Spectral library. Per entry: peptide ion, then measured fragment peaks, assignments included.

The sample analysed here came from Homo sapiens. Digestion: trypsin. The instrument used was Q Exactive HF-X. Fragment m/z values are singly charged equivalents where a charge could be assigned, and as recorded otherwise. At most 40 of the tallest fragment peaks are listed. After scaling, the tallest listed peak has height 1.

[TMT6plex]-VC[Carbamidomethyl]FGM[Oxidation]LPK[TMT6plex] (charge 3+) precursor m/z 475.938
110.072 (0.06)
120.081 (0.43) = F immonium
136.076 (0.06)
158.093 (0.03)
173.150 (0.03)
175.120 (0.11)
230.171 (0.53) = intact tag
237.169 (0.21) = y2^2+
245.139 (0.06)
248.181 (0.06)
301.245 (0.11) = a1
329.240 (0.25) = b1
343.255 (0.06)
346.266 (0.04)
361.199 (0.03)
376.277 (0.49) = y1
377.239 (0.06)
386.261 (0.03)
398.261 (0.03)
448.314 (0.03)
461.275 (0.04) = a2
471.318 (0.05)
473.330 (1.00) = y2
489.271 (0.51) = b2
521.314 (0.03)
542.351 (0.04)
547.330 (0.06)
565.340 (0.05)
586.415 (0.04) = y3
608.344 (0.16) = a3
636.340 (0.16) = b3
665.366 (0.04) = a4
693.361 (0.81) = b4
748.405 (0.13)
776.399 (0.13) = b5-CH4SO
793.482 (0.08)
809.446 (0.03)
840.398 (0.11) = b5
861.488 (0.11)
950.608 (0.14)
Estimated probability: 99%

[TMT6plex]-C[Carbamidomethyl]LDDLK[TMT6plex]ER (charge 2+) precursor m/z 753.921
110.071 (0.04)
138.055 (0.05)
155.126 (0.03)
156.123 (0.03)
158.136 (0.03)
173.150 (0.05)
175.119 (0.17) = y1
176.160 (0.03)
186.153 (0.03)
230.171 (0.38) = intact tag
248.182 (0.03)
273.213 (0.03)
301.208 (0.04)
362.207 (0.06) = a1
390.201 (0.11) = b1
464.272 (0.03)
503.294 (0.07)
565.320 (0.04)
618.314 (0.13) = b3
733.341 (0.16) = b4
744.920 (0.03) = prec-H2O^2+
757.479 (0.03) = y4-NH3
774.506 (0.23) = y4
889.533 (0.17) = y5
1117.646 (0.04) = y7
1177.606 (0.03)
1203.683 (0.03) = b6
1277.673 (0.03)
1289.682 (0.04)
1331.691 (0.06)
1332.730 (0.03) = b7
1334.696 (0.11)
1349.718 (0.34)
1352.723 (0.17)
1415.829 (0.04)
1446.807 (0.12)
1463.810 (0.03)
1489.814 (0.22)
1506.840 (1.00) = prec
1506.978 (0.10)
Estimated probability: 99%